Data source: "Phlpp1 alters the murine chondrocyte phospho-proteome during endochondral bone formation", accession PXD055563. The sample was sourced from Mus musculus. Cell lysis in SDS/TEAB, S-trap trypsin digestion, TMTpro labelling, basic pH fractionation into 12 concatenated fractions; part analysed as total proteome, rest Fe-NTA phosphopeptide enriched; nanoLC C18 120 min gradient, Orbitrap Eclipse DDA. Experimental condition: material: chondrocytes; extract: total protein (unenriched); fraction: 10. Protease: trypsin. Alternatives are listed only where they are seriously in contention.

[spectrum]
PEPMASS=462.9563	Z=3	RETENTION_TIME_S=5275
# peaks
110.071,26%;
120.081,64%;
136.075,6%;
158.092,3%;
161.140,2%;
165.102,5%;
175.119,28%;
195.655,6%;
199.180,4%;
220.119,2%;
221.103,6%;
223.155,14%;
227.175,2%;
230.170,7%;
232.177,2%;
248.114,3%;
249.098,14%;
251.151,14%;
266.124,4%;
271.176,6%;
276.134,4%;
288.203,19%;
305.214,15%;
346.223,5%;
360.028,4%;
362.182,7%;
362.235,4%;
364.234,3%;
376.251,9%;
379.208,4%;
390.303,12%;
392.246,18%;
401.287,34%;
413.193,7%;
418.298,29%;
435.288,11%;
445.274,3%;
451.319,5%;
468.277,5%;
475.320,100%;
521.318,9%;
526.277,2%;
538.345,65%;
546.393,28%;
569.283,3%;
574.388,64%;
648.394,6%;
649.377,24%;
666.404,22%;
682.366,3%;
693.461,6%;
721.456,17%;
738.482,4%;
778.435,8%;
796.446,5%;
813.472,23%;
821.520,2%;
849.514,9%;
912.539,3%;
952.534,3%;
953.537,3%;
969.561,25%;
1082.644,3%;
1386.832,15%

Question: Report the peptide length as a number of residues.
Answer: The peptide is 9 residues long.

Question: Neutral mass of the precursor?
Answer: It comes to 1385.847 Da, via (m/z − 1.00728) × 3.

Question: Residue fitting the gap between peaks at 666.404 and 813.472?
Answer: The observed gap, 147.068, agrees with the residue mass of phenylalanine (F), 147.068.

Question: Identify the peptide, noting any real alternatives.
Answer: [TMTpro]-IGVFQHIIR 0.99

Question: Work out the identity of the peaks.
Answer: 110.071 [imm H], 120.081 [imm F], 158.092 [y1-17], 175.119 [y1], 199.180 [int(II-28)], 223.155 [int(HI-28)], 227.175 [int(II)], 251.151 [int(HI)], 266.124 [int(QH)], 271.176 [y2-17], 276.134 [int(FQ)], 288.203 [y2], 305.214 [intact tag], 364.234 [int(HII)], 379.208 [int(QHI)], 390.303 [a1], 401.287 [y3], 413.193 [int(FQH)], 418.298 [b1], 475.320 [b2], 521.318 [y4-17], 526.277 [int(FQHI)], 538.345 [y4], 546.393 [a3], 574.388 [b3], 649.377 [y5-17], 666.404 [y5], 693.461 [a4], 721.456 [b4], 796.446 [y6-17], 813.472 [y6], 821.520 [a5], 849.514 [b5], 912.539 [y7], 952.534 [y8-17], 969.561 [y8]

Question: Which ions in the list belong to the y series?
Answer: y1, y2, y3, y4, y5, y6, y7 and y8.

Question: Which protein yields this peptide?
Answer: Transient receptor potential cation channel subfamily V member 4 (Trpv4, Q9EPK8), residues 383 to 391.

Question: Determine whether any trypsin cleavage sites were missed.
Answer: No site was missed.